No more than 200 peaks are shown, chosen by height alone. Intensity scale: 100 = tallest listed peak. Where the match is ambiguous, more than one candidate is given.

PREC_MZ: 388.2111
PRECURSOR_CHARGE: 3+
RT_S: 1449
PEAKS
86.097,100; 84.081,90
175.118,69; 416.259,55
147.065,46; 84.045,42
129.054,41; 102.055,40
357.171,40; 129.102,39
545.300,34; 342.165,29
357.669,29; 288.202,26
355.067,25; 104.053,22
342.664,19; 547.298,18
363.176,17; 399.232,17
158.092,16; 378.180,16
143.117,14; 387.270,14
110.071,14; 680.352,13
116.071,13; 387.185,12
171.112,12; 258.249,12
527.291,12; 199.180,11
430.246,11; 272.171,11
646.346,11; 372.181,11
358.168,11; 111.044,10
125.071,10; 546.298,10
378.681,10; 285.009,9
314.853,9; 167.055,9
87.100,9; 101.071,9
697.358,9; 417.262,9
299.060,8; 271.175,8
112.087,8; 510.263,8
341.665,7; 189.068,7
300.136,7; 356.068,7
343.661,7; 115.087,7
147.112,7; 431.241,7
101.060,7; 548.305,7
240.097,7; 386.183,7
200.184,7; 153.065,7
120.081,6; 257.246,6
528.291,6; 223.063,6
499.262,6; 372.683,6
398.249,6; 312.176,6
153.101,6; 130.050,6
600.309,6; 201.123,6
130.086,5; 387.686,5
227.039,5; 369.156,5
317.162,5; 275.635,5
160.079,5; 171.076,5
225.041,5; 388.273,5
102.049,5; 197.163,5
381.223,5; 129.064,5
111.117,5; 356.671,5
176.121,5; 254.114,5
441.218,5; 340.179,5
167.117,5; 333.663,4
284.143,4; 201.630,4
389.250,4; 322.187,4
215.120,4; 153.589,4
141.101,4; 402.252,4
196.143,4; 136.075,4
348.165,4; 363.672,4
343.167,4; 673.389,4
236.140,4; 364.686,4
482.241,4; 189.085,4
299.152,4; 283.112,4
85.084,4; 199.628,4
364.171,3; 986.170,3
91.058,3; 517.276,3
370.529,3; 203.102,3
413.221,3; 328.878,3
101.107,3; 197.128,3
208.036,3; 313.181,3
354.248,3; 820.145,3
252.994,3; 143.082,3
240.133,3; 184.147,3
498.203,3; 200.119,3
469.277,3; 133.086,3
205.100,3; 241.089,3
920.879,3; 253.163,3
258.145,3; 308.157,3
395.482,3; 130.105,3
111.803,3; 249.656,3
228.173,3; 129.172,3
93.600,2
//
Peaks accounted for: 175.118 is y1, 288.202 is y2, 416.259 is y3, 545.300 is y4, 646.346 is y5, 317.162 is b3, 430.246 is b4, 517.276 is b5, 158.092 is y1-NH3, 271.175 is y2-NH3, 398.249 is y3-H2O, 399.232 is y3-NH3, 200.119 is y3-NH3^2, 527.291 is y4-H2O, 299.152 is b3-H2O, 300.136 is b3-NH3, 413.221 is b4-NH3, 499.262 is b5-H2O, 600.309 is b6-H2O, 101.107 is a1, 402.252 is a4, 240.133 is internal GLS-H2O, 258.145 is internal GLS, 84.045 is imm(E-H2O), 84.081 is imm(K-NH3), 86.097 is imm(L/I), 101.071 is imm(Q), 102.055 is imm(E), 104.053 is imm(M), 112.087 is imm(R-NH3), 85.084 is imm(K-NH3) 13C, 87.100 is imm(L/I) 13C, 176.121 is y1 13C, 417.262 is y3 13C, 528.291 is y4-H2O 13C
Likeliest peptide: KMGLSTEQIR
Estimated confidence: 0.99
Monoisotopic mass: 1161.6176 Da | Taxon: Nitrospira moscoviensis | Precursor neutral mass: 1161.611 Da | Order not shown by the fragments: K1-G3

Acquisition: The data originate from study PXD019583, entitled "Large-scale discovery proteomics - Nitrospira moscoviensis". Sample organism: Nitrospira moscoviensis. Protease: trypsin. The spectra were recorded on Q Exactive.